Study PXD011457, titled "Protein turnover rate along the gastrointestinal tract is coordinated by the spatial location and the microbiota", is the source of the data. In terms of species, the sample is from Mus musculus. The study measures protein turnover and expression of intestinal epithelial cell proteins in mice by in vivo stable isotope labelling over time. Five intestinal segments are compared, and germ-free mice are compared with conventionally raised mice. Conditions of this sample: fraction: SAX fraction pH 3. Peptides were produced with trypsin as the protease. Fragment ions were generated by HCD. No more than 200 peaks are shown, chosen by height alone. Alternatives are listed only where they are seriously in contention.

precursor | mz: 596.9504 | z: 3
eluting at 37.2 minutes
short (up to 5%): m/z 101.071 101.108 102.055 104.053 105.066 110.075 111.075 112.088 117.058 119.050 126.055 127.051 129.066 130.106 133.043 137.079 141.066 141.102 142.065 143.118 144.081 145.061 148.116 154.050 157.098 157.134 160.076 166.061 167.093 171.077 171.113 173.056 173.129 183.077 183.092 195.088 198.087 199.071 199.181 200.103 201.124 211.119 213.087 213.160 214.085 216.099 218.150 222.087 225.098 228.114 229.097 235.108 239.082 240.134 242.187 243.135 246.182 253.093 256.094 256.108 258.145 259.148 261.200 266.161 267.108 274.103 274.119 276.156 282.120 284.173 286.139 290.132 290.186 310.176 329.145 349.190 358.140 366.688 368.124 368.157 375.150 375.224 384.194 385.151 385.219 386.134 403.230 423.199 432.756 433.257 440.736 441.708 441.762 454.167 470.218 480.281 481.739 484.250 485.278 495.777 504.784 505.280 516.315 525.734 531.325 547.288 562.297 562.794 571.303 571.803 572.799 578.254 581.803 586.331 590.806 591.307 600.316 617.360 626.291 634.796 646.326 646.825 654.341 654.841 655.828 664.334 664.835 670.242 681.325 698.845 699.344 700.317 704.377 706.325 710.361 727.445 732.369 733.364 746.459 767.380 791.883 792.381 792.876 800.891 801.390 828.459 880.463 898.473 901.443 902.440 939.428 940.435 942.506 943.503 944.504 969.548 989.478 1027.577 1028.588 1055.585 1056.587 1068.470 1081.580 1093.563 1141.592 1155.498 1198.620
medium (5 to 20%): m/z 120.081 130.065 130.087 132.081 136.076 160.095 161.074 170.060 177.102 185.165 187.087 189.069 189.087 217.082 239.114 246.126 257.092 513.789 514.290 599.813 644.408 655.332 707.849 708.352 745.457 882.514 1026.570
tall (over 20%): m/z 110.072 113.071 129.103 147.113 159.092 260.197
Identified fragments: 147.113 [y1 +K]; 260.197 [y2 +L]; 375.224 [y3 +D]; 531.325 [y4 +R]; 644.408 [y5 +I]; 745.457 [y6 +T]; 882.514 [y7 +H]; 441.762 [y7++]; 969.548 [y8 +S]; 485.278 [y8++]; 1026.570 [y9 +G]; 513.789 [y9++]; 1141.592 [y10 +N[Deamidated]]; 571.303 [y10++]; 1198.620 [y11 +G]; 599.813 [y11++]; 664.334 [y12++ +E]; 707.849 [y13++ +S]; 800.891 [y14++ +W]; 189.069 [b2 +GM]; 375.150 [b3 +W]; 129.103 [y1-H2O]; 130.087 [y1-NH3]; 242.187 [y2-H2O]; 727.445 [y6-H2O]; 432.756 [y7-H2O++]; 504.784 [y9-H2O++]; 562.297 [y10-H2O++]; 562.794 [y10-NH3++]; 590.806 [y11-H2O++]; 655.332 [y12-H2O++]; 698.845 [y13-H2O++]; 791.883 [y14-H2O++]; 792.381 [y14-NH3++]; 161.074 [a2]; 127.051 [internal GS-H2O]; 145.061 [internal GS]; 173.056 [internal GN[Deamidated]]; 189.087 [internal SE-CO]; 199.071 [internal SE-H2O]; 211.119 [internal HT-CO]; 217.082 [internal SE]; 225.098 [internal SH]; 239.114 [internal HT]; 246.126 [internal WS-CO]; 256.094 [internal SEG-H2O]; 256.108 [internal WS-H2O]; 274.103 [internal SEG]; 274.119 [internal WS]; 282.120 [internal GSH]; 385.219 [internal IRD]; 101.108 [Imm-K]; 102.055 [Imm-E]; 104.053 [Imm-M]; 110.072 [Imm-H]; 112.088 [Imm-R-NH3]; 159.092 [Imm-W]; 111.075 [Imm-H 13C]; 130.106 [y1-H2O 13C]; 148.116 [y1 13C]; 160.095 [Imm-W 13C]; 261.200 [y2 13C]; 433.257 [y7-H2O++ 13C]; 514.290 [y9++ 13C]; 571.803 [y10++ 13C]; 591.307 [y11-H2O++ 13C]; 600.316 [y11++ 13C]; 655.828 [y12-H2O++ 13C]; 664.835 [y12++ 13C]; 699.344 [y13-H2O++ 13C]; 708.352 [y13++ 13C]; 746.459 [y6 13C]; 792.876 [y14-NH3++ 13C]; 801.390 [y14++ 13C]; 1027.577 [y9 13C]; 1028.588 [y9 13C2]
Suggested sequence: GMWSEGN[Deamidated]GSHTIRDLK - 99%
Formula: C75H117N23O26S
Precursor error: +1.8 ppm
Share of listed intensity explained: 61%
Bond coverage: 14 of 15
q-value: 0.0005
From protein: Staphylococcal nuclease domain-containing protein 1 (Snd1, Q78PY7)
Protein positions: 162-177
Species: Mus musculus
Observed mass: 1787.829 Da
Order not fixed by the main ion series: G1-M2